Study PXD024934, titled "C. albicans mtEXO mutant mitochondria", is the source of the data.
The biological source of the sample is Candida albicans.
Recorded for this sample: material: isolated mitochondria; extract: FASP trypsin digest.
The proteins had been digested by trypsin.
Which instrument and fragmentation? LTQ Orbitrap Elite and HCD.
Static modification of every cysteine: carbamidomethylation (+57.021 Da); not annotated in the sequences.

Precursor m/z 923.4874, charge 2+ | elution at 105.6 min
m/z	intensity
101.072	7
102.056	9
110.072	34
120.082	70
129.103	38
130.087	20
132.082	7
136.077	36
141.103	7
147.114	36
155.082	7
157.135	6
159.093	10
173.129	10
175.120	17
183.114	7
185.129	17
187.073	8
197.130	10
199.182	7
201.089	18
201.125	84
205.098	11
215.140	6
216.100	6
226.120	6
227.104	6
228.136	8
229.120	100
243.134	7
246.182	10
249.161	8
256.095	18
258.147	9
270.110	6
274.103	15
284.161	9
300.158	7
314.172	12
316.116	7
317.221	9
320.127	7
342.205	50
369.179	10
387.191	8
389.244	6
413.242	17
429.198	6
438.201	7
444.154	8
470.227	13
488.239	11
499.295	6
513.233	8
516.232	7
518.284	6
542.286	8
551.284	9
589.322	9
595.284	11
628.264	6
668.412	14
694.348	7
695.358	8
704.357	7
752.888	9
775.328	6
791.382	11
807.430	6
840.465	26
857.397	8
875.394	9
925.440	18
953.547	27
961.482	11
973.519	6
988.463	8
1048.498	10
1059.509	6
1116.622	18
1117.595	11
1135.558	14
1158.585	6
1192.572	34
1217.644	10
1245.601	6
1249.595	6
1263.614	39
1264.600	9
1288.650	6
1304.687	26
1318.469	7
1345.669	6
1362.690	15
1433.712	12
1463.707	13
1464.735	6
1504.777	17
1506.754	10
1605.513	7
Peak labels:
102.056 → imm(E)
110.072 → imm(H)
129.103 → y1-H2O+
130.087 → y1-NH3+
136.077 → imm(Y)
147.114 → y1+
201.125 → a2+
229.120 → b2+
246.182 → y2+
314.172 → IAE internal
317.221 → y3+
342.205 → b3+
413.242 → b4+
542.286 → b5+
668.412 → y6+
752.888 → y14++
840.465 → y8+
953.547 → y9+
1116.622 → y10+
1217.644 → y11+
1304.687 → y12+
1504.777 → y14+
Candidates, best first:
* DIIAESTYLGDHTLAVK, probability 99%
Mods: none
Chemical formula: C82H132N20O28
Calculated mass: 1844.9520 Da
Precursor error: +4.5 ppm
Intensity explained: 43%
Cleavages seen: 12 of 16
Protein: Cytochrome c oxidase subunit 3 (COX3A, Q9B1P9)
Position in protein: 68-84
Species: Candida albicans
Measured neutral mass: 1844.960 Da
Order not shown by the fragments: D1-I2, G10-D11, H12-L14